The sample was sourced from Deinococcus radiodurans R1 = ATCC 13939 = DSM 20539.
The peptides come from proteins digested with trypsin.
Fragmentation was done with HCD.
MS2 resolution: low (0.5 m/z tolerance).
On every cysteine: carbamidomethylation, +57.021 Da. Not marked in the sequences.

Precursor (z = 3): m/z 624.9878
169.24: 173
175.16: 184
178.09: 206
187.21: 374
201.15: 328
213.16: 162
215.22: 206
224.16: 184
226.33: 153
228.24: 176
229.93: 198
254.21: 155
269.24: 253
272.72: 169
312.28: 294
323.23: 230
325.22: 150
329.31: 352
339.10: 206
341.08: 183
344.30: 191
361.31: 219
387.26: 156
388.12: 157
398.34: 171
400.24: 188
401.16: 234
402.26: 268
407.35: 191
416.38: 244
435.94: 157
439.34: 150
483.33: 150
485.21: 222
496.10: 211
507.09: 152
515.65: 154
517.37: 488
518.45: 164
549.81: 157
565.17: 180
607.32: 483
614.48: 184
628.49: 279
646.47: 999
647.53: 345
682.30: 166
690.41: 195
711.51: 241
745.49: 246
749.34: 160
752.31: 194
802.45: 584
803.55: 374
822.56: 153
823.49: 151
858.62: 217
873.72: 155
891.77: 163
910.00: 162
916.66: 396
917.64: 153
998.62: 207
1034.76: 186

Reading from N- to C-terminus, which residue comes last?
Arginine [R].

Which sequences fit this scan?
LSLNSPVM(+15.99)VNGVETSPGR (confident)

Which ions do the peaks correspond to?
y(1)+ (175.16), y(3)+ (329.31), y(4)+ (416.38), y(5)+ (517.37), y(6)+ (646.47), y(7)+ (745.49), y(8)+ (802.45), y(9)+ (916.66), b(2)+ (201.15), b(7)+ (711.51), b(8)+ (858.62), b(11)++ (565.17), b(12)++ (614.48), y(3)-NH3+ (312.28), y(4)-H2O+ (398.34), y(5)+ 13C (518.45), y(6)+ 13C (647.53), y(8)+ 13C (803.55), y(9)+ 13C (917.64)

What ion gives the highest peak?
At m/z 646.47: y(6)+, corresponding to the last 6 residues (ETSPGR), charge 1+.